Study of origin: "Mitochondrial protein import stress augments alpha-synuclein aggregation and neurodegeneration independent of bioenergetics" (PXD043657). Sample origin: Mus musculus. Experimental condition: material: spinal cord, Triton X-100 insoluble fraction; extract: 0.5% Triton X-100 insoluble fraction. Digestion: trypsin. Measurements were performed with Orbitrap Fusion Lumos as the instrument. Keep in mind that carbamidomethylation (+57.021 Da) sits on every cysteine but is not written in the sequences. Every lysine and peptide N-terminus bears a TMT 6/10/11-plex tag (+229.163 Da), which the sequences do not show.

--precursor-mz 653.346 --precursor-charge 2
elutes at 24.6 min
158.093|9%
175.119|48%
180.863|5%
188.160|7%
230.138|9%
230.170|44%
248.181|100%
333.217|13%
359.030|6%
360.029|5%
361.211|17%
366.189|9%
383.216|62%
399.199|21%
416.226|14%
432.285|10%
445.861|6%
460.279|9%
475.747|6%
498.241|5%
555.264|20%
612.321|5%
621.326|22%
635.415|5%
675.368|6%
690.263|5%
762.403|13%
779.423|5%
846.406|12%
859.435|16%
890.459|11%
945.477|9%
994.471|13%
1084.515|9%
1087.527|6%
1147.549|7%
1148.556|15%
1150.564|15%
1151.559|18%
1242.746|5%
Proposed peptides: {"MVSQSQPGSR": 0.99}
Modified residues: only the fixed ones
Monoisotopic mass: 1304.6710 Da
Bond coverage: 6 of 9
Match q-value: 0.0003
Protein: CLIP-associating protein 2 (Clasp2, Q8BRT1)
Organism: Mus musculus
Observed mass: 1304.677 Da
Stretches of unproven order: S3-Q4, P7-S9
Fragment assignments:
175.119  y1+
416.226  y4+
846.406  y8+
945.477  y9+
361.211  b1+
460.279  b2+
675.368  b4+
762.403  b5+
890.459  b6+
158.093  y1-NH3+
399.199  y4-NH3+
333.217  a1+
432.285  a2+
230.170  tag ion